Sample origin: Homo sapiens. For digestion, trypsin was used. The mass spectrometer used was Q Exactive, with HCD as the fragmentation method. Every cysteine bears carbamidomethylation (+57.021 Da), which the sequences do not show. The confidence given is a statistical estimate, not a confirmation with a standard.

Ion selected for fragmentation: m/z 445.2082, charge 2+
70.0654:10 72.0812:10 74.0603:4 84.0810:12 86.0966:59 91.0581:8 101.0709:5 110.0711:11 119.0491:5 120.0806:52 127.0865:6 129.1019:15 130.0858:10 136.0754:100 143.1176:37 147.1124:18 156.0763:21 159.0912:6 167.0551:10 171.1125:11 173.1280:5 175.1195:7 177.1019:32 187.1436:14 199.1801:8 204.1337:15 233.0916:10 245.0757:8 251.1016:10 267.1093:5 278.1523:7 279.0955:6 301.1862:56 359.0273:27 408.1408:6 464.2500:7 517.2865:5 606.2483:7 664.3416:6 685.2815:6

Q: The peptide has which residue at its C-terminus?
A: K = lysine.

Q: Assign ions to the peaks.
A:
147.1124: y1 +K
204.1337: y2 +G
301.1862: y3 +P
464.2500: y4 +Y
279.0955: b2 +YD
129.1019: y1-H2O
130.0858: y1-NH3
251.1016: a2
70.0654: imm P
84.0810: imm K-NH3
120.0806: imm F
136.0754: imm Y

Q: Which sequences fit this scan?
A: YDFYPGK, 98%

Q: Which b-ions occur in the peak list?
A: b2.

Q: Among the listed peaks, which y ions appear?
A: y1, y2, y3 and y4.

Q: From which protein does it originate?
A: Zinc-alpha-2-glycoprotein (AZGP1, P25311), residues 228 to 234.

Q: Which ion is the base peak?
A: For m/z 136.0754, the assignment is imm Y: the immonium ion of tyrosine.